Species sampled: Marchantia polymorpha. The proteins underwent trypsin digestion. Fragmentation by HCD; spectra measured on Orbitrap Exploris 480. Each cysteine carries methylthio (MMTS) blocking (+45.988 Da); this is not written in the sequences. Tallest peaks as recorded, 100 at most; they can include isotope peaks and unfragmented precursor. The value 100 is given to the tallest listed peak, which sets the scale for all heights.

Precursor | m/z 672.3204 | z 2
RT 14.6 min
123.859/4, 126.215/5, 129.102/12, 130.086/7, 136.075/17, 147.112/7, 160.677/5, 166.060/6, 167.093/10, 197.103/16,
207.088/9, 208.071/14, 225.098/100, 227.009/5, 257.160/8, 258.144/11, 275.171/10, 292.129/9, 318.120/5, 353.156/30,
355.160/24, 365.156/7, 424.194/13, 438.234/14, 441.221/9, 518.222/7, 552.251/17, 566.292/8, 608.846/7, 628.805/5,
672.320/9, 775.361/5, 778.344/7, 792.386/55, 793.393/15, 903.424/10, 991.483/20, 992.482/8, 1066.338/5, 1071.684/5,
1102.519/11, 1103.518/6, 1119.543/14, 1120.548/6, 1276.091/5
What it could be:
1. SHQAQPEQYQK | near certain, 99%
Formula: C57H86N18O20; Mass error: -0.2 ppm; Backbone bonds with an ion: 9 of 10; From protein: LysM domain-containing protein (AXG93_4448s1050, A0A176VD03); Position in protein: 875-885; Species: Marchantia polymorpha; Cleavage: one end was not made by the enzyme; Residues whose order the peaks leave open: P6-E7
Explained peaks: 129.102 y1-18; 130.086 y1-17; 136.075 imm(Y); 147.112 y1; 197.103 a2; 207.088 b2-18; 225.098 b2; 257.160 y2-18; 258.144 y2-17; 275.171 y2; 292.129 int(QY); 353.156 b3; 355.160 int(QPE); 424.194 b4; 438.234 y3; 518.222 int(PEQY); 552.251 b5; 566.292 y4; 628.805 y10^2; 672.320 precursor^2; 775.361 y6-17; 778.344 b7; 792.386 y6; 793.393 y6 13C; 903.424 y7-17; 991.483 y8; 992.482 y8 13C; 1102.519 y9-17; 1103.518 y9-17 13C; 1119.543 y9; 1120.548 y9 13C